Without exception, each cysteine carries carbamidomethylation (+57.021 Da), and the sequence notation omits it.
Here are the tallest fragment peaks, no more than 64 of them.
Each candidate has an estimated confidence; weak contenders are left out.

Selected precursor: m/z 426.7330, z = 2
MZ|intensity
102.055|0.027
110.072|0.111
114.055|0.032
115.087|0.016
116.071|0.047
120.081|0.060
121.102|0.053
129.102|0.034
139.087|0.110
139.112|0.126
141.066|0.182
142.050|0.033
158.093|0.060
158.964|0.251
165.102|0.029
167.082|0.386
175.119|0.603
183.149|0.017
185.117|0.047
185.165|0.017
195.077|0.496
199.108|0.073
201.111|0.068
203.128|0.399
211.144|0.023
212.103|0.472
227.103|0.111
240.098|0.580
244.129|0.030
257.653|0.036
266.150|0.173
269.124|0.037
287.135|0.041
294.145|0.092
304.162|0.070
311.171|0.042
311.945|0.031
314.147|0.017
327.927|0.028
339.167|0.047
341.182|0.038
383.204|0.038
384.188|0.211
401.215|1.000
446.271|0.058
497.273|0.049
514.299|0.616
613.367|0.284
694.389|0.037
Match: [Gln->pyro-Glu]-QQVLPER (leaning, 70%); else [Gln->pyro-Glu]-QQVLEPR (doubtful, 5%)
The order of two neighbouring residues is in doubt.
Observed mass: 851.451 Da
What each peak is (top candidate): [(401.215, "y(3)"), (514.299, "y(4)"), (175.119, "y(1)"), (240.098, "b(2)"), (212.103, "a(2)"), (613.367, "y(5)"), (384.188, "y(3)-NH3"), (227.103, "int. PE"), (199.108, "int. PE-CO"), (304.162, "y(2)"), (158.093, "y(1)-NH3"), (497.273, "y(4)-NH3"), (339.167, "b(3)"), (311.171, "a(3)"), (287.135, "y(2)-NH3"), (383.204, "y(3)-H2O"), (257.653, "y(4)^2"), (102.055, "Imm-E"), (211.144, "int. LP"), (183.149, "int. LP-CO")]

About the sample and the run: enzyme=trypsin.